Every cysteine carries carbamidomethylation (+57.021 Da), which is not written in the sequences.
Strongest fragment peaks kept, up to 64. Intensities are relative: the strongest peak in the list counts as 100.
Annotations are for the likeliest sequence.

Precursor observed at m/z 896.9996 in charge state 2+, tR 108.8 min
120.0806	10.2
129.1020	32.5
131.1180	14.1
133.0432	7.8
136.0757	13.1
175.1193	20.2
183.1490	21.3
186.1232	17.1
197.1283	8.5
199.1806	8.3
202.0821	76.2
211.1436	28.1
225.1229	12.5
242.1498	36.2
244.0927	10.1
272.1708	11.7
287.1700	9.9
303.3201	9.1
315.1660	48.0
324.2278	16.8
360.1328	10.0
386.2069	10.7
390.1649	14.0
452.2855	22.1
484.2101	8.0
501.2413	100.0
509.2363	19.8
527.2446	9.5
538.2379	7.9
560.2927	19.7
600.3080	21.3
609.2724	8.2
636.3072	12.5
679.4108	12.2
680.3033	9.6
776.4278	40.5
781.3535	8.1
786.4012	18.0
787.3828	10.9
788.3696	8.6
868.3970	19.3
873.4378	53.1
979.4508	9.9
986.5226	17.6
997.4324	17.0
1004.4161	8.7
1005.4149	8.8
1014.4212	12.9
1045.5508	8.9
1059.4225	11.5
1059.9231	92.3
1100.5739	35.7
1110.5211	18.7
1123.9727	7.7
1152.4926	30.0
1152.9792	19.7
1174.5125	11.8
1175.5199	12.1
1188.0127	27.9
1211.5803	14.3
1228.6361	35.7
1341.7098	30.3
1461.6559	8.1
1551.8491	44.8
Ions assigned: 175.1193 = y1 +R | 501.2413 = y4 +PND | 600.3080 = y5 +V | 786.4012 = y7 +SV | 873.4378 = y8 +S | 986.5226 = y9 +L | 1100.5739 = y10 +N | 1228.6361 = y11 +Q | 1341.7098 = y12 +L | 1551.8491 = y14 +PL | 776.4278 = y14++ | 242.1498 = b2 +LQ | 452.2855 = b4 +PL | 484.2101 = y4-NH3 | 225.1229 = b2-NH3 | 315.1660 = internal NLS | 324.2278 = internal PLL | 679.4108 = internal PLLQNL
Sequence: LQPLLQNLSSVVPNDR, 0.99
Mods: none
Calculated monoisotopic mass: 1791.9843 Da
Mass error: +0.2 ppm
Backbone bonds with an ion: 10 of 15
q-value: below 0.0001
Measured neutral mass: 1791.985 Da

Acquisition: The digest was prepared with trypsin. Fragmentation: HCD.